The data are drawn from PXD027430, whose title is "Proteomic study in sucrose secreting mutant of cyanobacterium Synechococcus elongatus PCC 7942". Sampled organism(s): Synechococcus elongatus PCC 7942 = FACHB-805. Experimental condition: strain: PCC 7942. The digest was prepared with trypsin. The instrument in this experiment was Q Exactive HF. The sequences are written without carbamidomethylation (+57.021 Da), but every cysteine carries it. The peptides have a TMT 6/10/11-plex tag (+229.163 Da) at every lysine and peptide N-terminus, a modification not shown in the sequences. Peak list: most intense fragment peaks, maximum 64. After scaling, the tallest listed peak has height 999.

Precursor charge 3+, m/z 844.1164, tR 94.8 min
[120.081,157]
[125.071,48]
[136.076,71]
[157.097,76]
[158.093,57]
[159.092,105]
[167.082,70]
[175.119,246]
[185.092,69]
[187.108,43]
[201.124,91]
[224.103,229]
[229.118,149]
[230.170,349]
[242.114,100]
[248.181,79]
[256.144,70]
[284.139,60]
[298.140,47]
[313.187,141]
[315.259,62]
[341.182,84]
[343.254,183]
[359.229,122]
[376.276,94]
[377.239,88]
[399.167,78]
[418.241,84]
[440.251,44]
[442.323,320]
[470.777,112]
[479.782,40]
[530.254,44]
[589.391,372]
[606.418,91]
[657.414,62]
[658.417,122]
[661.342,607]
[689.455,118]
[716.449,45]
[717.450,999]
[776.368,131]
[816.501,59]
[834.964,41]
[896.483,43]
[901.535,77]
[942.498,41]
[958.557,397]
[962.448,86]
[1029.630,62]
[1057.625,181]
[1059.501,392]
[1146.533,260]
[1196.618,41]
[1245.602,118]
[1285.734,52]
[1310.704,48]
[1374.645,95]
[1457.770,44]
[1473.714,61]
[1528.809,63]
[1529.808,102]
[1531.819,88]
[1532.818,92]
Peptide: IVFQPSGVVEVSPWDGWGSVR
Confidence in the match: very strong
Mods: only the fixed ones
Molecular formula: C115[13C]4H177N28[15N]O32
Calculated monoisotopic mass: 2529.3219 Da
Mass error: +2.2 ppm
Backbone bonds with an ion: 16 of 20
From protein: DUF4335 domain-containing protein (Synpcc7942_2456, Q31KD3)
Position in protein: 296-316
Residues whose order the peaks leave open: P5-S6, G16-W17, G18-V20
Marked peaks: 717.450 (b4); 661.342 (y6); 958.557 (b7); 1059.501 (y9); 589.391 (b3); 230.170 (whole tag); 442.323 (b2); 1146.533 (y10); 175.119 (y1); 224.103 (PSG-H2O internal); 343.254 (b1); 1057.625 (b8); 120.081 (immonium F); 229.118 (VE internal); 776.368 (y7); 689.455 (a4); 1245.602 (y11); 159.092 (immonium W); 242.114 (PSG internal); 1374.645 (y12); 201.124 (VE-CO internal); 962.448 (y8); 341.182 (PSGV internal); 418.241 (y4); 399.167 (PWD internal); 901.535 (b6); 157.097 (GV internal); 256.144 (PW-CO internal); 167.082 (PS-H2O internal); 185.092 (PS internal); 315.259 (a1); 1029.630 (a8); 1473.714 (y13); 284.139 (PW internal); 158.093 (y1-NH3); 1285.734 (b10); 440.251 (PSGVV internal); 530.254 (y9 2+); 187.108 (VS internal)